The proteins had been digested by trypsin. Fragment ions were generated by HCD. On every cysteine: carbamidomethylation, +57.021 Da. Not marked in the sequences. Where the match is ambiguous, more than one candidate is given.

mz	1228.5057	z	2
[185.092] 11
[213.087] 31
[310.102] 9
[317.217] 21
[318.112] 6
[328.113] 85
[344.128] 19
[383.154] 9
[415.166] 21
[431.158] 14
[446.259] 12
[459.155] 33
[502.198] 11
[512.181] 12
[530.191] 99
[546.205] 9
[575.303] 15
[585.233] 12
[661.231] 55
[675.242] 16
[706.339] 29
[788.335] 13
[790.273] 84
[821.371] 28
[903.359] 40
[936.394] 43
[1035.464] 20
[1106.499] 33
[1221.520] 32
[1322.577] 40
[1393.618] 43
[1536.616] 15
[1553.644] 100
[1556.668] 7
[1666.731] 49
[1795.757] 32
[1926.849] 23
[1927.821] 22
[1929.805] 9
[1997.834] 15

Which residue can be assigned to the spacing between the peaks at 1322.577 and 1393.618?
Gap of 71.041 observed, consistent with residue mass 71.037 for alanine (A).

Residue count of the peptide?
Peptide length = 22 residues.

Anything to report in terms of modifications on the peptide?
Nope.

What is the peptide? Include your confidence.
DPDMAMEICATDAVDDMEEGLK
Conf.: 99%

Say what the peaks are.
1553.64 y14 | 530.19 b5 | 328.11 b3 | 790.27 b7 | 661.23 b6 | 1666.73 y15 | 1393.62 y13 | 936.39 y8 | 903.36 b8 | 1322.58 y12 | 1106.50 y10 | 459.16 b4 | 1795.76 y16 | 1221.52 y11 | 213.09 b2 | 706.34 y6 | 821.37 y7 | 317.22 y3 | 415.17 internal PDMA | 1035.46 y9 | 344.13 internal PDM | 675.24 internal PDMAME | 1536.62 y14-NH3 | 575.30 y5 | 1997.83 y18 | 431.16 a4 | 512.18 b5-H2O | 446.26 y4 | 185.09 a2 | 502.20 a5 | 546.21 internal PDMAM | 310.10 b3-H2O | 318.11 internal DMA

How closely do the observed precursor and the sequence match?
Against the calculated m/z of 1228.5022, the error is +2.8 ppm.

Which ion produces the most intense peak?
The annotation at m/z 1553.644 is y14, which stands for the last 14 residues (CATDAVDDMEEGLK), charge 1+.